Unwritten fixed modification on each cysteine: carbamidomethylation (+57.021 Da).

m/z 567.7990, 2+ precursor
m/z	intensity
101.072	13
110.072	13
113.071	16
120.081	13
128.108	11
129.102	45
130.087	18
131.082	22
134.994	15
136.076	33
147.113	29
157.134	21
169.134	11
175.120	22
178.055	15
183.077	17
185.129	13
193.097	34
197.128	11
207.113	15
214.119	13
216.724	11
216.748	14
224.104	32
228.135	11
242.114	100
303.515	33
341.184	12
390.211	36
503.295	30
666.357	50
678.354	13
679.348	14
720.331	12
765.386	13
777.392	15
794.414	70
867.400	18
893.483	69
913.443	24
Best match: [Acetyl]-AQVQYIGTGR
Confidence in the match: 0.65
Lower-ranked matches: [Acetyl]-AQVQYLGTGR, 0.35
These differ only by I and L, which have the same mass.
Precursor neutral mass: 1133.583 Da
Identified fragments (first sequence): 242.114 is b2; 794.414 is y7; 893.483 is y8; 666.357 is y6; 390.211 is y4; 136.076 is immonium Y; 224.104 is b2-H2O; 503.295 is y5; 175.120 is y1; 777.392 is y7-NH3; 214.119 is a2; 101.072 is immonium Q; 341.184 is b3; 228.135 is int. QV

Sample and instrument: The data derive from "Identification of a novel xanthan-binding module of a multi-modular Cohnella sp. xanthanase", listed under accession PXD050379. The sample analysed here came from Cohnella sp. Experimental condition: strain: 56 VKM B-36720; genome: JAZDQE000000000; material: culture supernatant (secretome); extract: in-gel tryptic digest. Enzyme: trypsin. Instrument = Q Exactive HF; fragmentation = HCD.